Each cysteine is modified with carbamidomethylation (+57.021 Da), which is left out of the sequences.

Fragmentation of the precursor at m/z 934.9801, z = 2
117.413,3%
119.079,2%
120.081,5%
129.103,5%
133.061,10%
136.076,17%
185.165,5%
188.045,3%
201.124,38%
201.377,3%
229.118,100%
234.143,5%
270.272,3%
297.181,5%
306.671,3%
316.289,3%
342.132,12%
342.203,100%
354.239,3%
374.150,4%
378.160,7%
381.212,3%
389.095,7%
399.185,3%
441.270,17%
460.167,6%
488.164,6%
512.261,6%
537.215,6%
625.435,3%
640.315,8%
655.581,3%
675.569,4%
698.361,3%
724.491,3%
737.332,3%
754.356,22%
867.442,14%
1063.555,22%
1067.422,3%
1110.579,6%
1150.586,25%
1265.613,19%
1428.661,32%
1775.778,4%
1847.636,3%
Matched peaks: 120.081 is imm(F), 129.103 is y1-18, 136.076 is imm(Y), 201.124 is a2, 229.118 is b2, 234.143 is y2, 342.203 is b3, 374.150 is int. NQM, 381.212 is y3, 399.185 is int. DSPV, 441.270 is b4, 512.261 is y4, 640.315 is y5, 737.332 is y6-17, 754.356 is y6, 867.442 is y7, 1063.555 is y9, 1150.586 is y10, 1265.613 is y11, 1428.661 is y12
Top candidate: DLLVYDSPVINQMFSK
Chance of being right: 0.99
Mods: none; Formula: C85H133N19O26S; Calculated mass: 1867.9390 Da; Cleavages seen: 12 of 15; Protein match: DJ-1/PfpI domain-containing protein (Tb06.4M18.560, Q584T6); Protein's organism: Trypanosoma brucei; Neutral mass: 1867.946 Da

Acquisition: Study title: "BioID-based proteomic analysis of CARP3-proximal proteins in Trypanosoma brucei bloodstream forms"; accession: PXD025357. Source organism: Trypanosoma brucei. Conditions of this sample: material: cells; time: bloodstream form. Proteins were subjected to digestion with trypsin. The mass spectrometer was Q Exactive. Fragment peaks have been charge-reduced to 1+ wherever their charge could be determined.